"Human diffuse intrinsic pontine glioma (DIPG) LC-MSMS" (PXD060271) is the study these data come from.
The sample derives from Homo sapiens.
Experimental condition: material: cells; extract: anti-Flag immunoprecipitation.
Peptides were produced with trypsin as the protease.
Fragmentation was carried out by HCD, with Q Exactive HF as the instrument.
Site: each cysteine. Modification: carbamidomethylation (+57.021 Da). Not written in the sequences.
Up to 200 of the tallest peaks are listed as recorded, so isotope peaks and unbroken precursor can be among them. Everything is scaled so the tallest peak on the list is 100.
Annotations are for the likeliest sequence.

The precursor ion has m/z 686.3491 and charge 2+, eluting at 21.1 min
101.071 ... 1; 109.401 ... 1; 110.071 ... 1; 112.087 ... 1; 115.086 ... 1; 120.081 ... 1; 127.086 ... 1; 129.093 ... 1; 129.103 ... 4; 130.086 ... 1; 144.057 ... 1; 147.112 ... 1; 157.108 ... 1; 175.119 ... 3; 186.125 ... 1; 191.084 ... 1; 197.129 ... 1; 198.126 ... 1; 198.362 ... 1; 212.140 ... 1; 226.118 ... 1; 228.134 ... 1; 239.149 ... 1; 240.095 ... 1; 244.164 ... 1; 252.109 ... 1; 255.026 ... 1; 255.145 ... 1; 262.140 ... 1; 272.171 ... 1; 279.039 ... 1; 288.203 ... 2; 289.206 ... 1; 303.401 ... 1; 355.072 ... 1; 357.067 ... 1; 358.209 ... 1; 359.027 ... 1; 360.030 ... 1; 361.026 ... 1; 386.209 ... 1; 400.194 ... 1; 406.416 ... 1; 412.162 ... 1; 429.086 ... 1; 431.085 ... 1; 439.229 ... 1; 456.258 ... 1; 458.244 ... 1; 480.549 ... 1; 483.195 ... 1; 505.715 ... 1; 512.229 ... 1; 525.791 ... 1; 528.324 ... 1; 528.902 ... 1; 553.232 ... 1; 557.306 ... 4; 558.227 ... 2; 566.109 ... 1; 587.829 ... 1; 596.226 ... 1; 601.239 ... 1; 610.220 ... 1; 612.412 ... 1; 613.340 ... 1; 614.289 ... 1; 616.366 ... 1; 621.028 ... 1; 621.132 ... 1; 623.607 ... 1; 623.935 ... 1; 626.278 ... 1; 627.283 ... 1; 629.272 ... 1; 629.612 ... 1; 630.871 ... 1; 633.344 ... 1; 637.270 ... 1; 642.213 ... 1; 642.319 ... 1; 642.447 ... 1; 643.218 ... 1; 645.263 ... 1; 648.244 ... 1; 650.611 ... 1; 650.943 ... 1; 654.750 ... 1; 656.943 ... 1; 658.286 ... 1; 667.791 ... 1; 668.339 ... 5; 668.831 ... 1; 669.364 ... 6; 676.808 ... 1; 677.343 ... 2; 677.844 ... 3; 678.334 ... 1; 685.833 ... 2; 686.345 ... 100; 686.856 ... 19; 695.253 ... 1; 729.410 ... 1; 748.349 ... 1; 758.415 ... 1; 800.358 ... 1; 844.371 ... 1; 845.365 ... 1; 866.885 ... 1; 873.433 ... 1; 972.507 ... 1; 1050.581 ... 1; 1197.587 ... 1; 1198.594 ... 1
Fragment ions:
m/z 175.119: y1
m/z 528.324: y4
m/z 758.415: y6
m/z 873.433: y7
m/z 972.507: y8
m/z 400.194: b3
m/z 614.289: b5
m/z 844.371: b7
m/z 1197.587: b10
m/z 157.108: y1-H2O
m/z 677.343: parent-H2O++
m/z 677.844: parent-NH3++
m/z 101.071: Imm-Q
m/z 112.087: Imm-R-NH3
m/z 1198.594: b10 13C
Call: RQDVDTEPQKR (0.90)
Modified residues: none
Explained intensity: 8%
Backbone bonds with an ion: 5 of 10
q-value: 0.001
Protein match: Zinc finger CCCH domain-containing protein 13 (ZC3H13, Q5T200)
Location: 93-103
Measured neutral mass: 1370.684 Da